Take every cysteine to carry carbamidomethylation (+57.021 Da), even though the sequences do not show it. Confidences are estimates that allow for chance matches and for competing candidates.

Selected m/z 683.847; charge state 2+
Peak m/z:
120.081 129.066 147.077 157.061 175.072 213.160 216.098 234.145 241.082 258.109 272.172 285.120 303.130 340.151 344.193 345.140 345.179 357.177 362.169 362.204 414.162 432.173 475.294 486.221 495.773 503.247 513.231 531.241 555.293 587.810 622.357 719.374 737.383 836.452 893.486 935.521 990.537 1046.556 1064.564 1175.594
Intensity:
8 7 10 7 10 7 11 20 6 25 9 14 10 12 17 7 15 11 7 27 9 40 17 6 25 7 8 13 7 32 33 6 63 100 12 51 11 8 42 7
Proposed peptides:
- SSQEVVDFIQSK, 99%
Modified residues: none
Monoisotopic mass: 1365.6776 Da
Protein match: Protein phosphatase 1G (PPM1G, O15355)
Residues the ladder does not order: F8-I9, S11-K12
What each peak is: 836.452 -> y7, 737.383 -> y6, 935.521 -> y8, 1064.564 -> y9, 432.173 -> b4, 622.357 -> y5, 587.810 -> y10-H2O^2, 362.204 -> y3, 258.109 -> internal QE, 234.145 -> y2, 344.193 -> y3-H2O, 345.179 -> y3-NH3, 285.120 -> b3-H2O, 531.241 -> b5, 357.177 -> internal QEV, 216.098 -> internal SQ, 175.072 -> b2, 147.077 -> a2, 303.130 -> b3, 414.162 -> b4-H2O, 120.081 -> immonium F, 1046.556 -> y9-H2O, 513.231 -> b5-H2O, 157.061 -> b2-H2O, 1175.594 -> y10-NH3, 503.247 -> a5, 345.140 -> internal SQE, 362.169 -> internal VDF, 719.374 -> y6-H2O

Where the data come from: Species of origin: Homo sapiens. Fragmented by HCD.